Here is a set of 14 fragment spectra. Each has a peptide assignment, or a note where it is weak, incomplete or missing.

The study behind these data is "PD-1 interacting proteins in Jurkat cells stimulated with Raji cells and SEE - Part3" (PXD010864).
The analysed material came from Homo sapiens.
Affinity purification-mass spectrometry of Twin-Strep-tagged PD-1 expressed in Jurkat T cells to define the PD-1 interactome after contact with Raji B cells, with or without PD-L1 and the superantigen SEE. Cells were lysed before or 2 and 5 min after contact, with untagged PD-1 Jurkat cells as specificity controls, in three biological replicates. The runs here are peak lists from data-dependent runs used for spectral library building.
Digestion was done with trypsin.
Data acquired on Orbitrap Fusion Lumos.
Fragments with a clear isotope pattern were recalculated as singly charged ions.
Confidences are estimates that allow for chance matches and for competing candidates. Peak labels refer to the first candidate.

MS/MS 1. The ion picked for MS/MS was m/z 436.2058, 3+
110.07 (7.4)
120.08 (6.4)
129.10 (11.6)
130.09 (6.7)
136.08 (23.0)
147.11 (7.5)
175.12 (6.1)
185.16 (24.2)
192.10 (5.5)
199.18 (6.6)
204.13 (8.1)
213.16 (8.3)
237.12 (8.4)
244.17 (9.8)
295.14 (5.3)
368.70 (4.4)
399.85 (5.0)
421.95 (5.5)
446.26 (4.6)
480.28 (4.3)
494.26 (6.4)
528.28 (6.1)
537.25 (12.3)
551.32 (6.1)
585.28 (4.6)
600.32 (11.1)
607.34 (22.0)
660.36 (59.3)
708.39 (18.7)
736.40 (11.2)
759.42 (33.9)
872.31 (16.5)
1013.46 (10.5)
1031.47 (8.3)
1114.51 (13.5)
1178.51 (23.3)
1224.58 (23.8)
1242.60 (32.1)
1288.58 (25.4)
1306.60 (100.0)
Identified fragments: y1 +K = 147.11 | y2 +G = 204.13 | y4 +YL = 480.28 | y5 +A = 551.32 | y9 = 1031.47 | y1-H2O = 129.10 | y1-NH3 = 130.09 | y9-H2O = 1013.46 | precursor = 1306.60 | immonium Y = 136.08
Ranking: {"M[Oxidation]KEIAEAYLGK plus a calcium ion in place of two protons (+37.947 Da), site not determined": 0.40}

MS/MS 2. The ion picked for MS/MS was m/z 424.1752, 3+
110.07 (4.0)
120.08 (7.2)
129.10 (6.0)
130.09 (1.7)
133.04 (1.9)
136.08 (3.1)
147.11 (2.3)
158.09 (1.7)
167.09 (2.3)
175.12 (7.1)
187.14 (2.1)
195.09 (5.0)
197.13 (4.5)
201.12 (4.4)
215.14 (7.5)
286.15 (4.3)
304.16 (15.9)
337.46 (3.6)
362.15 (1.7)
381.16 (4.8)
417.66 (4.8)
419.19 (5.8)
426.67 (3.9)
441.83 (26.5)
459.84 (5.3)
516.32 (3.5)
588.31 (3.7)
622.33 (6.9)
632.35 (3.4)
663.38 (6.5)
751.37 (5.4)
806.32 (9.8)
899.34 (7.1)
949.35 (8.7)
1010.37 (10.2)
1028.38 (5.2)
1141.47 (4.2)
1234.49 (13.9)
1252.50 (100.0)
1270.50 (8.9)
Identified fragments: y1 +R = 175.12 | y2 +E = 304.16 | y3 +D = 419.19 | y7 = 899.34 | y8 +E = 1028.38 | y9 +L = 1141.47 | y9 3+ = 381.16 | y1-NH3 = 158.09 | y2-H2O = 286.15 | y8-H2O = 1010.37 | b8-H2O = 949.35 | a2 = 215.14 | precursor = 1270.50
Ranking: {"ELEAELEDER + a calcium ion in place of two protons (+37.947 Da) (site open)": 0.90}
From protein: Myosin-10 (MYH10, P35580) | Species: Homo sapiens

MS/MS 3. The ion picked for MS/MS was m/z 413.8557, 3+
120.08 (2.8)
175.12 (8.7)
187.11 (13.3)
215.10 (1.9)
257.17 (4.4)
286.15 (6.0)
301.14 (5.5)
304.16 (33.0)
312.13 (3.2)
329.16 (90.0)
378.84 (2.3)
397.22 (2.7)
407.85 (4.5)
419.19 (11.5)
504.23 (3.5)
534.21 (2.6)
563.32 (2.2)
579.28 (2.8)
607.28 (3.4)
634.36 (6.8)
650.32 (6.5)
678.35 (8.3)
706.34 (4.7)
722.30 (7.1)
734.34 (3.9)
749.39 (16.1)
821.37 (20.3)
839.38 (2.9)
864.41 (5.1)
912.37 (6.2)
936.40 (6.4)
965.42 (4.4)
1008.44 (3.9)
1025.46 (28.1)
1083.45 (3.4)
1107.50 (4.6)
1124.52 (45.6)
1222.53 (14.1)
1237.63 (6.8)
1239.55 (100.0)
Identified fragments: -
Ranking: none found

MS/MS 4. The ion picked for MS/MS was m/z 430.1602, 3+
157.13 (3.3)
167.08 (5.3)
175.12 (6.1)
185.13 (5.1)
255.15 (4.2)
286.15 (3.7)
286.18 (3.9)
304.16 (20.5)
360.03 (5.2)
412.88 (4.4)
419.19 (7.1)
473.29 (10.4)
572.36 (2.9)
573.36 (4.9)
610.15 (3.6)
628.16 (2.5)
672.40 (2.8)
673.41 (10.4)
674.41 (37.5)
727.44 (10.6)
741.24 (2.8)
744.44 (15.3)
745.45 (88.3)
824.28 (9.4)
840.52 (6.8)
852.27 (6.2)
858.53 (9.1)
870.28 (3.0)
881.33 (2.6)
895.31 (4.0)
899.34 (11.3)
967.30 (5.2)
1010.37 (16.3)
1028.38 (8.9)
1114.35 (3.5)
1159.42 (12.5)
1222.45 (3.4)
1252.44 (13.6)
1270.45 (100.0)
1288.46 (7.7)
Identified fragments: y1 +R = 175.12 | y2 +E = 304.16 | y3 +D = 419.19 | y7 = 899.34 | y8 +E = 1028.38 | y9 +M = 1159.42 | b5 = 628.16 | b6 +L = 741.24 | b7 +E = 870.28 | b9 +DE = 1114.35 | y2-H2O = 286.15 | y7-H2O = 881.33 | y8-H2O = 1010.37 | b5-H2O = 610.15 | b7-H2O = 852.27 | b8-H2O = 967.30 | precursor = 1288.46
Ranking: {"EMEAELEDER, carrying a calcium ion in place of two protons (+37.947 Da) at an undetermined site": 0.90}
From protein: Myosin-9 (MYH9, P35579) | Species: Homo sapiens

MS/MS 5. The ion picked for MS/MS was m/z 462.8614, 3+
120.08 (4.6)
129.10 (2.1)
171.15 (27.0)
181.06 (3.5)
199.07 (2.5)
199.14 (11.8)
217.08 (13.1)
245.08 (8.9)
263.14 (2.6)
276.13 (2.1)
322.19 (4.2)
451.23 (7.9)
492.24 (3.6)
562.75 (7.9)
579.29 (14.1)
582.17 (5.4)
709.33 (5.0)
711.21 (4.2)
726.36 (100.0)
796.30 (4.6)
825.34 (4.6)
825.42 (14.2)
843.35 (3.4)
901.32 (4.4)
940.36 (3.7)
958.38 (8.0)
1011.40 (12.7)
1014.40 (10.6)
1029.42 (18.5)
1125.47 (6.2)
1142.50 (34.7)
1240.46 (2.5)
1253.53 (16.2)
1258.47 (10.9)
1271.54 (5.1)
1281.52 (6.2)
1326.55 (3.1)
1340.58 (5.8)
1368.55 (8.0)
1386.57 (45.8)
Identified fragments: y5 = 492.24 | y8 +E[Cation:Ca]IA = 843.35 | y9 +D = 958.38 | y10 +A = 1029.42 | y11 +L = 1142.50 | y12 +E = 1271.54 | b2 +DE = 245.08 | b6 = 711.21 | b12 = 1240.46 | y1-H2O = 129.10 | y8-H2O = 825.34 | y9-H2O = 940.36 | y10-H2O = 1011.40 | y11-NH3 = 1125.47 | y11-H2O 2+ = 562.75 | y12-H2O = 1253.53 | a2 = 217.08 | precursor = 1386.57
Ranking: {"DELADEIANSSGK plus a calcium ion in place of two protons (+37.947 Da), site not determined": 0.90}
From protein: Myosin-9 (MYH9, P35579) | Species: Homo sapiens

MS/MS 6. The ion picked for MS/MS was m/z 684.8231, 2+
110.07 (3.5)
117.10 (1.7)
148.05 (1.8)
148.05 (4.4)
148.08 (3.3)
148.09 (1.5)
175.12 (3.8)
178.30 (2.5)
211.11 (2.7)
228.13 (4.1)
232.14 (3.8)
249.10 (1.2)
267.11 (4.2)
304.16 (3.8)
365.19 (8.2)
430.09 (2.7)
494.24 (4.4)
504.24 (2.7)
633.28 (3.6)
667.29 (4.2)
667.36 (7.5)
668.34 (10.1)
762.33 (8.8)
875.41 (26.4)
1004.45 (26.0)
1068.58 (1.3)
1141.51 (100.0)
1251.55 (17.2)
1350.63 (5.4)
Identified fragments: -
Ranking: not identified

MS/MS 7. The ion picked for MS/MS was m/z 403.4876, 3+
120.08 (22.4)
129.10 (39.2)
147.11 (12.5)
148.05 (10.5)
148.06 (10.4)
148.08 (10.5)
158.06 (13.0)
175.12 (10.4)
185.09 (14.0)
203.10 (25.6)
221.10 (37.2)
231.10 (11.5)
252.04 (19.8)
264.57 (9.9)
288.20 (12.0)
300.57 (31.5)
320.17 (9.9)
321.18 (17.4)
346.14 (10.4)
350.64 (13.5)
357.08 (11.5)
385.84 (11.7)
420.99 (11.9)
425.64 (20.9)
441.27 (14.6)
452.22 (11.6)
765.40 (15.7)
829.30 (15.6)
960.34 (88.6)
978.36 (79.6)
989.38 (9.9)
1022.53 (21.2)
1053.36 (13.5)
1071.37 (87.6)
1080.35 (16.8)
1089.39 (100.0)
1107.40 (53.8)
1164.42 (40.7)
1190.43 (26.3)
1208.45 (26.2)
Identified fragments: y1 +K = 147.11 | y3 +SS = 321.18 | y4 +M = 452.22 | y8 = 978.36 | y9 +E = 1107.40 | b2 +TE = 231.10 | y1-H2O = 129.10 | y7-H2O = 829.30 | y8-H2O = 960.34 | y9-H2O = 1089.39 | a2 = 203.10 | precursor = 1208.45
Ranking: {"TEMEDLMSSK with a calcium ion in place of two protons (+37.947 Da); the site is not settled": 0.90}
From protein: Myosin-9 (MYH9, P35579) | Species: Homo sapiens

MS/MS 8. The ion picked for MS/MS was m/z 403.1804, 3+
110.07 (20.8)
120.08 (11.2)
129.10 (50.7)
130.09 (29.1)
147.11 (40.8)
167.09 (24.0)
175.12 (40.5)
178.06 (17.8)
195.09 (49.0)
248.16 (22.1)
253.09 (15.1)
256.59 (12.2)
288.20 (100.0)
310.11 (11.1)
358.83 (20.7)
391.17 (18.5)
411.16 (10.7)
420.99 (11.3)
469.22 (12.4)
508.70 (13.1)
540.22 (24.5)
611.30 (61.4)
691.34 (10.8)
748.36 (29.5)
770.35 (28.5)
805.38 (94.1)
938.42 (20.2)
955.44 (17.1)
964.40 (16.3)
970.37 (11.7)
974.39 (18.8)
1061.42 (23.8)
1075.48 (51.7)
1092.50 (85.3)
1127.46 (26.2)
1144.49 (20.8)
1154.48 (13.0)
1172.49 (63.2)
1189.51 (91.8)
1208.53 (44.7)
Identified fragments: -
Ranking: no confident match

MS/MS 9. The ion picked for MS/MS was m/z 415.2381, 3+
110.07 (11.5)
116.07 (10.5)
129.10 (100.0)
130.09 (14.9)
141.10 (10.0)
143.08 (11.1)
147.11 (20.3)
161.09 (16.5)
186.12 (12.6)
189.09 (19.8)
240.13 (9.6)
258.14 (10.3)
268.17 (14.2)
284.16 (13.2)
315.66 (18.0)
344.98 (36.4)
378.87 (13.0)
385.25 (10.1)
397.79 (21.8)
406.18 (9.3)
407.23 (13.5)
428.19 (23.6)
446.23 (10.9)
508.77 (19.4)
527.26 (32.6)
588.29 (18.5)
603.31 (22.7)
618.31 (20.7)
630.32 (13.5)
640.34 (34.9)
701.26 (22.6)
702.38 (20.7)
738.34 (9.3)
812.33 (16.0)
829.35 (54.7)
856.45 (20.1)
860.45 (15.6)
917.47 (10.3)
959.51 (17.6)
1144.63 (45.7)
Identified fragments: y1 +K = 147.11 | y5 = 618.31 | y7 +NK = 860.45 | y8 +V = 959.51 | b7 = 856.45 | y1-NH3 = 130.09 | y2-NH3 = 258.14 | b2-NH3 = 268.17 | a1 = 129.10
Ranking: {"[Carbamidomethyl]-VKVNKDDIQK": 0.35, "VK[Carbamidomethyl]VNKDDIQK": 0.30, "VKVNK[Carbamidomethyl]DDIQK": 0.05}
Same sequence; the site is what is uncertain.

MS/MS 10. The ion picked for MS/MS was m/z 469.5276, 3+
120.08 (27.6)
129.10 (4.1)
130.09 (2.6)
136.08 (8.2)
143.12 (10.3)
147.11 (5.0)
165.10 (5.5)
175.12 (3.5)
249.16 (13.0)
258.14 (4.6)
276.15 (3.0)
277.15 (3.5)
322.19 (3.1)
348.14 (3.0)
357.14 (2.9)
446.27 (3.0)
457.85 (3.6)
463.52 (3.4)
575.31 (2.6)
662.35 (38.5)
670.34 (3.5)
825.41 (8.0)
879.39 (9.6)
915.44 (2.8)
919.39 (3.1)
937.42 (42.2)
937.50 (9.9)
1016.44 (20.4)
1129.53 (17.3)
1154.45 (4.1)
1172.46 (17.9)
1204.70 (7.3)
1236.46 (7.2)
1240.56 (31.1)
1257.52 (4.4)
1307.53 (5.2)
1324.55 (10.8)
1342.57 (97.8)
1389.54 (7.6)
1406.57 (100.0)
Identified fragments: -
Ranking: no reliable match

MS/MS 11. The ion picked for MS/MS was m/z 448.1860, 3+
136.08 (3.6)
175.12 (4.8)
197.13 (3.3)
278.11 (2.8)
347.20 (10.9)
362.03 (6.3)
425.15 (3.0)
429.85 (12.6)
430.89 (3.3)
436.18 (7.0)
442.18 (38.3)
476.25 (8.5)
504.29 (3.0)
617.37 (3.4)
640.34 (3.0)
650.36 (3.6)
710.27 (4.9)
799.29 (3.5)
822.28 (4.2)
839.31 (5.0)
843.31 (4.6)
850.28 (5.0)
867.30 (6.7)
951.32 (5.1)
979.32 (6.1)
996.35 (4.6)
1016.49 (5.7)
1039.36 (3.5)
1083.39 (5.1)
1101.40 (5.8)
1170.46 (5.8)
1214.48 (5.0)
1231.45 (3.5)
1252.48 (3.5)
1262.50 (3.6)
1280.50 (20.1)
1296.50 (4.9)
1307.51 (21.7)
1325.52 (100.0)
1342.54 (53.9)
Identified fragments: y1 +R = 175.12 | y3 +AT = 347.20 | y4 +E = 476.25 | y9 = 1101.40 | y10 +L = 1214.48 | b7 = 867.30 | b8 +E = 996.35 | y9-H2O = 1083.39 | b7-NH3 = 850.28 | b8-NH3 = 979.32 | a7 = 839.31 | precursor-H2O 3+ = 442.18 | precursor = 1342.54
Ranking: {"QLEEAEEEATR, carrying a calcium ion in place of two protons (+37.947 Da) at an undetermined site": 0.90}
From protein: Myosin-10 (MYH10, P35580) | Species: Homo sapiens

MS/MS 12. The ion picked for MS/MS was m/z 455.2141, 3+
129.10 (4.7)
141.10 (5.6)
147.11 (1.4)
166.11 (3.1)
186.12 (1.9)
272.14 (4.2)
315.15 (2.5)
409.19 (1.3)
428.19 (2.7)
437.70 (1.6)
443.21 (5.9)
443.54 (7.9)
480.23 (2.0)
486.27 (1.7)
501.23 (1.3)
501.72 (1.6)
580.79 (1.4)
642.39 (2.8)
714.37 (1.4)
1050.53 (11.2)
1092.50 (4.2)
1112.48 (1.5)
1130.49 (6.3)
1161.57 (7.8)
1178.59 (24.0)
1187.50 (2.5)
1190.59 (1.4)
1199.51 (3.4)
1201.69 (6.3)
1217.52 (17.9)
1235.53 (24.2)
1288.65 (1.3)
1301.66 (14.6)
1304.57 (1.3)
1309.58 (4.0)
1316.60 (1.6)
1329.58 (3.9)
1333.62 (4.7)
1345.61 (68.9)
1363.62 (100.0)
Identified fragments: y1 +K = 147.11 | y9 = 1092.50 | b2 +RD = 272.14 | b3 +H = 409.19 | b4 +A = 480.23 | b8 2+ = 501.72 | b9 +Q = 1130.49 | b10 +S = 1217.52 | y1-H2O = 129.10 | b7-H2O 2+ = 428.19 | b9-H2O = 1112.48 | b10-H2O = 1199.51 | precursor = 1363.62
Ranking: {"RDHALLEEQSK, carrying a calcium ion in place of two protons (+37.947 Da) at an undetermined site": 0.40}

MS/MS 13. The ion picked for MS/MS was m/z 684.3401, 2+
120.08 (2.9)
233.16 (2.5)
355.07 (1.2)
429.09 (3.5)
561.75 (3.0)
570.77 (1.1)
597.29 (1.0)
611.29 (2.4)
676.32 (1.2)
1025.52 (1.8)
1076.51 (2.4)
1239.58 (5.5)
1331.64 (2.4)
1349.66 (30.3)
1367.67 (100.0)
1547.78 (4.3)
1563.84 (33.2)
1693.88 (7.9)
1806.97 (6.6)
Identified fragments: y5 = 597.29 | y9 = 1025.52 | y10 2+ +D = 570.77 | precursor = 1367.67
Ranking: {"NLDLDSIIAEVK with a calcium ion in place of two protons (+37.947 Da); the site is not settled": 0.40}

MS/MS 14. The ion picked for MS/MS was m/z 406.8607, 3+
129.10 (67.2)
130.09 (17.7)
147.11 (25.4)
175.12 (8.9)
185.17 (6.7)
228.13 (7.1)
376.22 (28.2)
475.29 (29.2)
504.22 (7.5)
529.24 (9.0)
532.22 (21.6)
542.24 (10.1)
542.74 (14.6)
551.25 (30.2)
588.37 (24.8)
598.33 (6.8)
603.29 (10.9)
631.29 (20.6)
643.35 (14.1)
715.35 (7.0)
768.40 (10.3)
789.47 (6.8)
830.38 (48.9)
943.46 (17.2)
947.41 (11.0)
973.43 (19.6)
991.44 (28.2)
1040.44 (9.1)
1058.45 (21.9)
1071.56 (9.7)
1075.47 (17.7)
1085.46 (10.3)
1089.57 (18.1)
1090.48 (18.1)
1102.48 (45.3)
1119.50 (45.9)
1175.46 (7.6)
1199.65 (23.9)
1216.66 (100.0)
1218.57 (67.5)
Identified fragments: y1 +K = 147.11 | y8 = 991.44 | y9 +Q = 1119.50 | b2 +VQ = 228.13 | y1-H2O = 129.10 | y1-NH3 = 130.09 | y8-H2O = 973.43 | y9-NH3 = 1102.48 | y9-H2O 2+ = 551.25 | precursor = 1218.57
Ranking: {"VQVEYKGETK + a calcium ion in place of two protons (+37.947 Da) (site open)": 0.30}